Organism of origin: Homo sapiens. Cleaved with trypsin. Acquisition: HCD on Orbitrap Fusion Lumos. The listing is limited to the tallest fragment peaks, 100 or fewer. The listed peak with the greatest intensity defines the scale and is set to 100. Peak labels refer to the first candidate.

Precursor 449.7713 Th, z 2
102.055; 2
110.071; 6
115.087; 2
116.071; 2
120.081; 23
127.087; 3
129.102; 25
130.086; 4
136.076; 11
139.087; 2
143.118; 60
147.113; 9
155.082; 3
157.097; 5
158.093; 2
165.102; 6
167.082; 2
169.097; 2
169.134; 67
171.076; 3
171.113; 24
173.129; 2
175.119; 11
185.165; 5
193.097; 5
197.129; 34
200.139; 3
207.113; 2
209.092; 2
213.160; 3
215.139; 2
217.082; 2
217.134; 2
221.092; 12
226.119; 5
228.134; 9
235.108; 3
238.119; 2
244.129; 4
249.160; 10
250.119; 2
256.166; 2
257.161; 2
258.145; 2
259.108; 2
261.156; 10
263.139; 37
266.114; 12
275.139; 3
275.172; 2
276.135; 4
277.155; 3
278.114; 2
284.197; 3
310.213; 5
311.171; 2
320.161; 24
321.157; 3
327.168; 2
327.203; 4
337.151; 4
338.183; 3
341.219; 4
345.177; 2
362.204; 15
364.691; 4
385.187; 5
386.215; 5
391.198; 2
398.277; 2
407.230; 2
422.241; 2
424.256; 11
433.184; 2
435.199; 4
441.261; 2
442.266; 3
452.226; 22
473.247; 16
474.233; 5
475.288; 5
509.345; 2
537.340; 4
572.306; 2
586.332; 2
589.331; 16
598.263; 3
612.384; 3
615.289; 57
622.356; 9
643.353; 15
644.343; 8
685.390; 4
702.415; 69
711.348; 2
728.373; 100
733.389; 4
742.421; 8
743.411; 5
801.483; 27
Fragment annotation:
y1 147.113
y2 261.156
y3 362.204
y4 475.288
y5 589.331
y6 702.415
y7 801.483
b2 197.129
b3 310.213
b4 424.256
b5 537.340
y1-H2O 129.102
y1-NH3 130.086
y2-NH3 244.129
y3-NH3 345.177
y5-NH3 572.306
y6-NH3 685.390
b4-NH3 407.230
a2 169.134
a5 509.345
parent-NH3^2+ 441.261
internal VLN 327.203
internal LNI 341.219
internal LNIT 442.266
Putative peptide: PVLNITNK
How sure: 0.99
Also possible: nothing close
Modified residues: none; Monoisotopic mass: 897.5284 Da; Backbone bonds with an ion: 7 of 7; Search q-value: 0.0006; Protein match: Carbamoyl-phosphate synthase [ammonia], mitochondrial (CPS1, P31327); Position in protein: 321-328; Stretches of unproven order: none